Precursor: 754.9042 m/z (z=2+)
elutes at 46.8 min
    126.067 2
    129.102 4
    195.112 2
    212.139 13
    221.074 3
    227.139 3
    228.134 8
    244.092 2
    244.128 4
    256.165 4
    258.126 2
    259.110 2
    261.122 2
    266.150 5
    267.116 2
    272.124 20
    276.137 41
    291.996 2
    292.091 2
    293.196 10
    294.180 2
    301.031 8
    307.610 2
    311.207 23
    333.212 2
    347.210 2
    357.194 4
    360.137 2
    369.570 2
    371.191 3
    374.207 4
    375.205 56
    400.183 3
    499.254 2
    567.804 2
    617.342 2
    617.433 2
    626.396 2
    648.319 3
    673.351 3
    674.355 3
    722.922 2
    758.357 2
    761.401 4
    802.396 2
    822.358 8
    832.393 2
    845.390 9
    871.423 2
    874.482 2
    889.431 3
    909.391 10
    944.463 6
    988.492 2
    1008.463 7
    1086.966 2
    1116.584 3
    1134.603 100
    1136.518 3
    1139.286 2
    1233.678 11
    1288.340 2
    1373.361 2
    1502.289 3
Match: M[Oxidation]KVPYLLADESVK
P(correct): 99%
PTMs: oxidation on M1
Monoisotopic mass: 1507.7956 Da
Error: -1.2 ppm
Intensity explained: 62%
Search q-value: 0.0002
Species: Candidatus Thiodictyon
Measured neutral mass: 1507.794 Da
Residues the ladder does not order: M1-K2, P4-Y5, A8-E10, S11-K13
Fragment ions:
- y3, 333.212
- y6, 648.319
- y7, 761.401
- y8, 874.482
- y10, 1134.603
- y10++, 567.804
- y11, 1233.678
- y11++, 617.342
- b2, 276.137
- b3, 375.205
- y1-H2O, 129.102
- y10-H2O, 1116.584
- b2-CH4SO, 212.139
- b2-H2O, 258.126
- b2-NH3, 259.110
- b3-CH4SO, 311.207
- b3-H2O, 357.194
- a3, 347.210
- int(PY), 261.122
- int(PYL), 374.207
- int(PYLLAD), 673.351
Probable second peptide in the scan: DGVVQVSPNM[Oxidation]MTGR (2+, m/z 753.85): b3 272.124, b4 371.191, y7 822.358, y8 909.391, y9 1008.463, y10 1136.518

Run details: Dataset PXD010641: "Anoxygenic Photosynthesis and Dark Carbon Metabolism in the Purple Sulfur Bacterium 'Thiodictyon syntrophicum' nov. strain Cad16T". The sample is from Candidatus Thiodictyon syntrophicum str. Cad16. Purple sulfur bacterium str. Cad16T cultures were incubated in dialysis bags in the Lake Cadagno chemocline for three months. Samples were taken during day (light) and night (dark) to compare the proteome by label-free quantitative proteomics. Sample conditions: strain: Cad16T; genome: GCA_002813775.1; material: cells from in situ dialysis bag culture; medium: autotrophic Pfennig's medium II; setting: Lake Cadagno chemocline, in situ. Proteins were proteolysed with trypsin. MS instrument: Q Exactive | fragmentation: HCD.